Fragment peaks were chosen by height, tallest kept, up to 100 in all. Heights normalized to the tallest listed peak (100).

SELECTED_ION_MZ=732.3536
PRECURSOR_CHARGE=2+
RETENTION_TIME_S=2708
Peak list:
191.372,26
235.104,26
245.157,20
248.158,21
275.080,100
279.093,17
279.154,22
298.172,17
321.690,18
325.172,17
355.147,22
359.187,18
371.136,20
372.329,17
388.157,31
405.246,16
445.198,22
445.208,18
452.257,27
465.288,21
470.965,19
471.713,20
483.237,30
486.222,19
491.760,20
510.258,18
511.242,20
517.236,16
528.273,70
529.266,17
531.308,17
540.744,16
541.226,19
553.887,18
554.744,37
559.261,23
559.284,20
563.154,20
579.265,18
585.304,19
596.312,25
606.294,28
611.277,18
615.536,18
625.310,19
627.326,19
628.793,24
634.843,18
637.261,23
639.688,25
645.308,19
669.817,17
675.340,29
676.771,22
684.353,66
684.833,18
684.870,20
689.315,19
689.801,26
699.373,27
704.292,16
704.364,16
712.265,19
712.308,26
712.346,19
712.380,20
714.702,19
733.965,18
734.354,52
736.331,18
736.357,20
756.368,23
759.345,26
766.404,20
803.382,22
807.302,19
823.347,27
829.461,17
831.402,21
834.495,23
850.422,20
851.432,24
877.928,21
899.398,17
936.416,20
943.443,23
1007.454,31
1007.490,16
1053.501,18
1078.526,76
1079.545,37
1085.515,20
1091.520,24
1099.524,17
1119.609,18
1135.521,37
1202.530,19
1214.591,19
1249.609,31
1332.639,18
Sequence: NTLQAIWMM(ox)DPK, probability 50%; else NTLQAIWM(ox)MDPK, probability 40%
These differ only in where the modification sits.
Measured neutral mass: 1462.693 Da
Fragment annotation, assuming the first: b_5+ (528.27), y_9+ (1135.52), y_8+ (1007.45), y_11++ (675.34), y_6+ (823.35), y_6-CH4SO+ (759.35), y_9-H2O++ (559.26), y_5+ (637.26), y_7+ (936.42), b_5-NH3+ (511.24), b_10-H2O+ (1202.53), y_3+ (359.19), y_11-NH3+ (1332.64), b_5-H2O+ (510.26)

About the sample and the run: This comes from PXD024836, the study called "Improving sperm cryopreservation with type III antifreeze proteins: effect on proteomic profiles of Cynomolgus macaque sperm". The sample: organism: Macaca fascicularis; material: sperm. For digestion, trypsin was used. The instrument in this experiment was timsTOF Pro.